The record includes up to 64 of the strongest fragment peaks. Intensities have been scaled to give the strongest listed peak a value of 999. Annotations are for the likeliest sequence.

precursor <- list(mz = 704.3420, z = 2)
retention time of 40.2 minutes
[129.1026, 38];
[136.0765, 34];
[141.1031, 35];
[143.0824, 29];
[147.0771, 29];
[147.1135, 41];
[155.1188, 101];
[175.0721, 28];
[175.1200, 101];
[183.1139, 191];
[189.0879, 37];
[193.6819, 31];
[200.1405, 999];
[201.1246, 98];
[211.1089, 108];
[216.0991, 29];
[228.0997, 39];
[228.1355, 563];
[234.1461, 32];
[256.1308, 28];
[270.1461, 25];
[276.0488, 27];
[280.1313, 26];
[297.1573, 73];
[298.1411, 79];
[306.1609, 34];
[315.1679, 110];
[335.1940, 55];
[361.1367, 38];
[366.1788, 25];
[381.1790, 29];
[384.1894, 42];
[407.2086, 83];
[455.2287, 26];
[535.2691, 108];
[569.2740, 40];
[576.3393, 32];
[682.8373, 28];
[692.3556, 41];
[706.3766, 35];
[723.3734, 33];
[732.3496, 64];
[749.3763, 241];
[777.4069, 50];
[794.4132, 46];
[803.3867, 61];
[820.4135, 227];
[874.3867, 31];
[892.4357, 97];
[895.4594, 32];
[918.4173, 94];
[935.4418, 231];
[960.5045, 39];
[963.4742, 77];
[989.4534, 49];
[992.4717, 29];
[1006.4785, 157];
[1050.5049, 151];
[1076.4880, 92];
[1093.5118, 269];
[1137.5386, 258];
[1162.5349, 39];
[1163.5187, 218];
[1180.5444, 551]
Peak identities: int SS-CO (147.0771); int SS (175.0721); y1 (175.1200); int LS-H2O (183.1139); a2 (200.1405); int LS (201.1246); b2-NH3 (211.1089); b2 (228.1355); b3-H2O (297.1573); b3-NH3 (298.1411); y2 (306.1609); b3 (315.1679); int SSAD (361.1367); b4-H2O (384.1894); y3 (407.2086); b5-H2O (455.2287); y4 (535.2691); y5 (692.3556); y6-NH3 (732.3496); y6 (749.3763); y7-NH3 (803.3867); y7 (820.4135); y8-NH3 (918.4173); y8 (935.4418); y9-NH3 (989.4534); y9 (1006.4785); y10-NH3 (1076.4880); y10 (1093.5118); y11-H2O (1162.5349); y11-NH3 (1163.5187); y11 (1180.5444)
Best candidate: NLSSADAGR(+0.98)QTMR, 0.95; NLSSADAGRQ(+0.98)TMR, 0.05
The site of the modification is ambiguous.
Modified residues: citrullination on R9
Formula: C54H94N20O22S
Precursor mass error: +8.7 ppm
Matched intensity: 75%
Organism: Homo sapiens
Neutral mass: 1406.669 Da
Stretches of unproven order: N1-L2

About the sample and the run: The origin of the sample is Homo sapiens. Recorded for this sample: material: saliva; clinical group: healthy. Fragmented using HCD.